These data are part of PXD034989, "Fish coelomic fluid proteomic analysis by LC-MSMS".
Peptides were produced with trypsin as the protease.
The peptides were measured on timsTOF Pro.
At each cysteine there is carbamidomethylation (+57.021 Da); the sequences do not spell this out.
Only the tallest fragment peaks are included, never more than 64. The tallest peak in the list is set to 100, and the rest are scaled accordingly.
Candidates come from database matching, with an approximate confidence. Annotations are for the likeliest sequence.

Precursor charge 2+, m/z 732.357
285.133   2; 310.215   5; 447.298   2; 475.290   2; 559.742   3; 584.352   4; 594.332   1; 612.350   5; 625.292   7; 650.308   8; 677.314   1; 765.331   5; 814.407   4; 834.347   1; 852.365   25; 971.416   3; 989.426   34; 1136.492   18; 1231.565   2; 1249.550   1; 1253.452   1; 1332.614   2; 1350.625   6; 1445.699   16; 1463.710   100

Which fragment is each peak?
{"650.308": "y6", "765.331": "y7", "852.365": "y8", "989.426": "y9", "1136.492": "y10", "625.292": "y11²⁺", "1350.625": "y12", "475.290": "b4", "612.350": "b5", "814.407": "b7", "971.416": "y9-H2O", "559.742": "y10-H2O²⁺", "1231.565": "y11-H2O", "1332.614": "y12-H2O", "310.215": "b3-H2O", "594.332": "b5-H2O", "447.298": "a4", "584.352": "a5", "1463.710": "prec", "285.133": "FH internal"}

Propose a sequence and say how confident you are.
LTLFHSDGTETSR
Conf.: 0.99
Runners-up: nothing close